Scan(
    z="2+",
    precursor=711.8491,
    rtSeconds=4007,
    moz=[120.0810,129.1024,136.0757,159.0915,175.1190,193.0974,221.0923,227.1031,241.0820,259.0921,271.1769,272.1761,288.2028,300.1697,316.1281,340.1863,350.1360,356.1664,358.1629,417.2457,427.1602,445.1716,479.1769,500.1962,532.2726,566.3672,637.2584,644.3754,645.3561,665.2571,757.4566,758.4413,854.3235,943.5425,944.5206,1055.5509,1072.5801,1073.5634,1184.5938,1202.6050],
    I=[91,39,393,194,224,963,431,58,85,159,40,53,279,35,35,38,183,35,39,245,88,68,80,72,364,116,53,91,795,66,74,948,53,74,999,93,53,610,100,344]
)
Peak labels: 175.1190 y1 | 288.2028 y2 | 417.2457 y3 | 532.2726 y4 | 645.3561 y5 | 758.4413 y6 | 944.5206 y7 | 1073.5634 y8 | 1202.6050 y9 | 221.0923 b2 | 350.1360 b3 | 479.1769 b4 | 665.2571 b5 | 271.1769 y2-NH3 | 1055.5509 y8-H2O | 1184.5938 y9-H2O | 193.0974 a2 | 637.2584 a5 | 241.0820 internal EE-H2O | 259.0921 internal EE | 272.1761 internal WL-CO | 300.1697 internal WL | 316.1281 internal EW | 358.1629 internal LN(deam)E | 427.1602 internal EEW-H2O | 445.1716 internal EEW | 136.0757 imm(Y) | 159.0915 imm(W)
Sequence: GYEEWLLN(deam)EIR, probability 99%
Chemical formula: C65H95N15O21
Bonds covered: 9 of 10
Neutral mass: 1421.684 Da

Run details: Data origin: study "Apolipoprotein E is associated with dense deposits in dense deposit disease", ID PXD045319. Source species: Homo sapiens. The study compares the glomerular proteome of two forms of C3 glomerulopathy, dense deposit disease and C3 glomerulonephritis, to explain why deposits appear dense only in dense deposit disease. Glomeruli were laser-microdissected from kidney biopsies of patient cases and controls and analysed by label-free LC-MS/MS. Experimental condition: material: laser-microdissected glomeruli (FFPE kidney biopsy). Cleaved with trypsin.